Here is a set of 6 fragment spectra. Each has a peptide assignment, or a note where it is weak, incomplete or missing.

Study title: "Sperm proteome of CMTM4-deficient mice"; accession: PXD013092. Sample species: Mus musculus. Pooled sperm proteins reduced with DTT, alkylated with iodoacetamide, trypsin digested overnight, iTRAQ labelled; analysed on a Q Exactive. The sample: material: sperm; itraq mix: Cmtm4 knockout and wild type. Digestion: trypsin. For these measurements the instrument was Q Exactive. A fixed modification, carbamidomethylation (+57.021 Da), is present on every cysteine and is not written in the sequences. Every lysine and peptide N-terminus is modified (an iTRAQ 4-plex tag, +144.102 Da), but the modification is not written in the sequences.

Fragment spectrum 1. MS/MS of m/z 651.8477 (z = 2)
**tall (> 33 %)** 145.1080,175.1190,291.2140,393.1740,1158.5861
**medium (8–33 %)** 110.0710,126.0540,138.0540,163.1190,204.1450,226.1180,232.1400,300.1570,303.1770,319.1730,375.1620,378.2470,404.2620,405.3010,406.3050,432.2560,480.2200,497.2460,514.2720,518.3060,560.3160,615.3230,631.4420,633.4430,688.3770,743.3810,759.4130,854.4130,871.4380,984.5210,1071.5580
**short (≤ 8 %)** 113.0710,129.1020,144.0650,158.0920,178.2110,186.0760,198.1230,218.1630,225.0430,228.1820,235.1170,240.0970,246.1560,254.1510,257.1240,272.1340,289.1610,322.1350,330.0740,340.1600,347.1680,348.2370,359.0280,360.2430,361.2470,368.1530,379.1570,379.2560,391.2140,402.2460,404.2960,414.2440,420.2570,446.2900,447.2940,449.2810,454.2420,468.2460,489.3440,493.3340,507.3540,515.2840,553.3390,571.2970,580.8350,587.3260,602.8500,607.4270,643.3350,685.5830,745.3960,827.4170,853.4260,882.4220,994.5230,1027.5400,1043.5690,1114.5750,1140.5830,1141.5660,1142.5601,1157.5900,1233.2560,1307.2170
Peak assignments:
175.1190: y1
289.1610: y2
514.2720: y4
615.3230: y5
743.3810: y6
871.4380: y7
984.5210: y8
1071.5580: y9
232.1400: b1
319.1730: b2
432.2560: b3
560.3160: b4
688.3770: b5
158.0920: y1-NH3
272.1340: y2-NH3
497.2460: y4-NH3
853.4260: y7-H2O
854.4130: y7-NH3
414.2440: b3-H2O
204.1450: a1
404.2620: a3
643.3350: precursor-NH3++
340.1600: internal PQN
145.1080: intact tag
Best candidate: SSIQQTPQNR
Probability: 99%
Precursor error: -0.1 ppm
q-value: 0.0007
Protein's organism: Mus musculus
Residues whose order the peaks leave open: P7-Q8

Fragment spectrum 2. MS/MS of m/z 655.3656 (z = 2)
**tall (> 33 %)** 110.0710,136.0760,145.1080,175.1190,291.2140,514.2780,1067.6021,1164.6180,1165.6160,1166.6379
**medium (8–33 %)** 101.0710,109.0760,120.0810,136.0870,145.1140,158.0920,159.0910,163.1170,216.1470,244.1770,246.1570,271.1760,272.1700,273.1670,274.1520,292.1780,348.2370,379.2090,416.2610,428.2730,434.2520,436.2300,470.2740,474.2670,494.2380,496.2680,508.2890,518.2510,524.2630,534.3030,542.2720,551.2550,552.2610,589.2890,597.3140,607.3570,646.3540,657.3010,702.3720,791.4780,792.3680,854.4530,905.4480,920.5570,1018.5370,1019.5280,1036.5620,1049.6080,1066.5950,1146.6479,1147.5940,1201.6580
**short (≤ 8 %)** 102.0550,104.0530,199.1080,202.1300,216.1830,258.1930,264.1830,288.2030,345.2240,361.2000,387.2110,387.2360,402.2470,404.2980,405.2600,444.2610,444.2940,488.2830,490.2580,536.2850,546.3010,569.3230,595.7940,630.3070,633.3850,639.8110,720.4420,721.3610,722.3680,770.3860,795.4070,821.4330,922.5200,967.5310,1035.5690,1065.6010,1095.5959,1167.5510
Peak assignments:
175.1190: y1
288.2030: y2
444.2940: y4
607.3570: y5
720.4420: y6
791.4780: y7
922.5200: y8
1036.5620: y9
273.1670: b1
387.2110: b2
518.2510: b3
589.2890: b4
702.3720: b5
158.0920: y1-NH3
271.1760: y2-NH3
1019.5280: y9-NH3
490.2580: a3
646.3540: precursor-NH3++
101.0710: immonium Q
104.0530: immonium M
136.0760: immonium Y
145.1080: intact tag
Best candidate: QNMALYGVLR selected as M+1
Probability: 99%
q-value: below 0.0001
Protein's organism: Mus musculus
Residues whose order the peaks leave open: G7-V8

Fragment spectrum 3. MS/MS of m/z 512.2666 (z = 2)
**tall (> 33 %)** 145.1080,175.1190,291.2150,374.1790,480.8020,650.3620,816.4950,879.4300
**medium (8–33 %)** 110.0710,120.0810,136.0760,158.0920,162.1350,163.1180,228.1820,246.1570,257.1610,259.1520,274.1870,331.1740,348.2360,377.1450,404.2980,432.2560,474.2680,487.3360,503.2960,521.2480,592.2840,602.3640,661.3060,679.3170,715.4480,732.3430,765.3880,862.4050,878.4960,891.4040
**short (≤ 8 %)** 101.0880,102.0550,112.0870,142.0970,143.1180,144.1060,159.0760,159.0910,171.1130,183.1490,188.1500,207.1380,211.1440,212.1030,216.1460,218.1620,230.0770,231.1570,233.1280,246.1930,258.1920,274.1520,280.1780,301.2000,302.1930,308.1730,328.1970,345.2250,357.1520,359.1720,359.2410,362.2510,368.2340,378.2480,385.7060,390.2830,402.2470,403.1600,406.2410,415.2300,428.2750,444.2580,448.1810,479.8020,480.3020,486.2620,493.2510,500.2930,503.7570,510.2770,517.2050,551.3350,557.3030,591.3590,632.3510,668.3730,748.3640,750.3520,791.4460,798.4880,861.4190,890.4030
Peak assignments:
175.1190: y1
274.1870: y2
345.2250: y3
432.2560: y4
503.2960: y5
650.3620: y6
765.3880: y7
259.1520: b1
374.1790: b2
521.2480: b3
592.2840: b4
679.3170: b5
750.3520: b6
158.0920: y1-NH3
257.1610: y2-NH3
328.1970: y3-NH3
415.2300: y4-NH3
486.2620: y5-NH3
632.3510: y6-H2O
748.3640: y7-NH3
357.1520: b2-NH3
661.3060: b5-H2O
732.3430: b6-H2O
231.1570: a1
493.2510: a3
503.7570: precursor-NH3++
112.0870: immonium R-NH3
120.0810: immonium F
145.1080: intact tag
Best candidate: NDFASAVR
Probability: 90%
Precursor error: -7.9 ppm
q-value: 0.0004
Protein's organism: Mus musculus
Residues whose order the peaks leave open: none

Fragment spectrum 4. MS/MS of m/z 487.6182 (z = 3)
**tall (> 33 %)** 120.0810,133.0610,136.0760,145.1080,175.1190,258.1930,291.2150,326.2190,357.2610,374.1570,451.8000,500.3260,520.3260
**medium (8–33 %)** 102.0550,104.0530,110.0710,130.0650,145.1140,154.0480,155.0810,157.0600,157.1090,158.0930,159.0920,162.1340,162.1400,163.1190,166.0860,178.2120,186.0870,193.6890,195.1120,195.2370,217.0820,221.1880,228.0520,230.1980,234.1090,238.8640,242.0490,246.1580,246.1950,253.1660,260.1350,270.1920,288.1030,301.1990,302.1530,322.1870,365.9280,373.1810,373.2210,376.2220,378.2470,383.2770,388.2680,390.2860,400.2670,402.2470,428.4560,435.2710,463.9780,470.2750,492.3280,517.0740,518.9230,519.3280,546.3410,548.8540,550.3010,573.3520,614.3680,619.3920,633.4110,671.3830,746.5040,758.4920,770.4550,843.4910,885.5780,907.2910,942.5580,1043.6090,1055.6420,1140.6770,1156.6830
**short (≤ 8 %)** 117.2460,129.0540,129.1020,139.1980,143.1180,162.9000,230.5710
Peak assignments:
133.0610: y1
234.1090: y2
258.1930: b1
357.2610: b2
520.3260: b3
633.4110: b4
746.5040: b5
451.8000: b6++
500.3260: b7++
548.8540: b8++
614.3680: b9++
217.0820: y2-NH3
885.5780: b6-NH3
230.1980: a1
492.3280: a3
376.2220: internal VYL
383.2770: internal LLR
546.3410: internal YLLR
104.0530: immonium M
136.0760: immonium Y
145.1080: intact tag
Best candidate: LVYLLRPPMTN
Probability: 99%
Precursor error: -1.0 ppm
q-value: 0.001
Protein's organism: Mus musculus
Residues whose order the peaks leave open: none

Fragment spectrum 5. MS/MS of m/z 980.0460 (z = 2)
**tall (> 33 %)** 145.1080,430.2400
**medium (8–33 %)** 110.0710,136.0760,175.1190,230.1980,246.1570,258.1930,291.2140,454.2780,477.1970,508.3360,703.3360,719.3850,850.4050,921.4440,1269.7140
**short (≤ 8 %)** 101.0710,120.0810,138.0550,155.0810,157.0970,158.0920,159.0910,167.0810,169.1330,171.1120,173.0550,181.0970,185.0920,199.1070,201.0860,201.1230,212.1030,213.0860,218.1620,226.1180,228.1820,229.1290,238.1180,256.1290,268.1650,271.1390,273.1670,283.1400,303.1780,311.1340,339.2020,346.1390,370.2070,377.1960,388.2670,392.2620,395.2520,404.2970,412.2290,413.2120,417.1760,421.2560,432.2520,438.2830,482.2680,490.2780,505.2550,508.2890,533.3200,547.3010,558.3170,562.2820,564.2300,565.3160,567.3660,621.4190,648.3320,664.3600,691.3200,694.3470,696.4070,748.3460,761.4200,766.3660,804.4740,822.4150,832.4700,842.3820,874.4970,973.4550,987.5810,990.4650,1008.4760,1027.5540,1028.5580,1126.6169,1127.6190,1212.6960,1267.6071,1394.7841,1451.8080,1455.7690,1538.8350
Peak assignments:
175.1190: y1
246.1570: y2
430.2400: y4
1027.5540: y10
1126.6169: y11
258.1930: b1
421.2560: b2
508.2890: b3
565.3160: b4
719.3850: b6
832.4700: b7
158.0920: y1-NH3
229.1290: y2-NH3
412.2290: y4-H2O
413.2120: y4-NH3
490.2780: b3-H2O
547.3010: b4-H2O
230.1980: a1
804.4740: a7
212.1030: internal GPG
238.1180: internal PSA-H2O
256.1290: internal PSA
268.1650: internal PGI
271.1390: internal VGN
370.2070: internal VGNV
136.0760: immonium Y
145.1080: intact tag
1028.5580: y10 isotope
1127.6190: y11 isotope
Best candidate: LYSGPGIVGNVLVDPSAR selected as M+1
Probability: 99%
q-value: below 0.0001
Protein's organism: Mus musculus
Residues whose order the peaks leave open: P5-G6, G9-D14, P15-S16

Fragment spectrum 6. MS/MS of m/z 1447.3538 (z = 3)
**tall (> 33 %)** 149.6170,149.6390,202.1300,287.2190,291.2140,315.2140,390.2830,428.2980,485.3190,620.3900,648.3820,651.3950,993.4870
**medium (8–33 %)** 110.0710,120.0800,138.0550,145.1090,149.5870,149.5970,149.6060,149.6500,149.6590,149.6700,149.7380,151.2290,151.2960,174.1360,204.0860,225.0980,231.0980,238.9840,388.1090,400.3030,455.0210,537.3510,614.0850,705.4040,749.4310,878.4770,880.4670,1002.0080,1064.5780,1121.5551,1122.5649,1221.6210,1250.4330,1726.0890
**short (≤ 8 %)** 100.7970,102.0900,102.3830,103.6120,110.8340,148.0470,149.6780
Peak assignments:
291.2140: y1
390.2830: y2
537.3510: y3
651.3950: y4
880.4670: y6
1064.5780: y8
202.1300: b1
315.2140: b2
428.2980: b3
485.3190: b4
648.3820: b5
749.4310: b6
878.4770: b7
1121.5551: b9
174.1360: a1
287.2190: a2
400.3030: a3
620.3900: a5
225.0980: internal SH
231.0980: internal TE
110.0710: immonium H
120.0800: immonium F
145.1090: intact tag
1122.5649: b9 isotope
Best candidate: GILGYTEDQVVSCDFNSNSHSSTFDAGAGIALNDNFVK selected as M+2
Probability: 65%
Competing matches: GILGYTEDQVVSCDFNSN[Deamidated]SHSSTFDAGAGIALNDNFVK selected as M+1 [10%]; GILGYTEDQVVSCDFN[Deamidated]SNSHSSTFDAGAGIALNDNFVK selected as M+1 [10%]
The extra dalton could be deamidation or an isotope peak.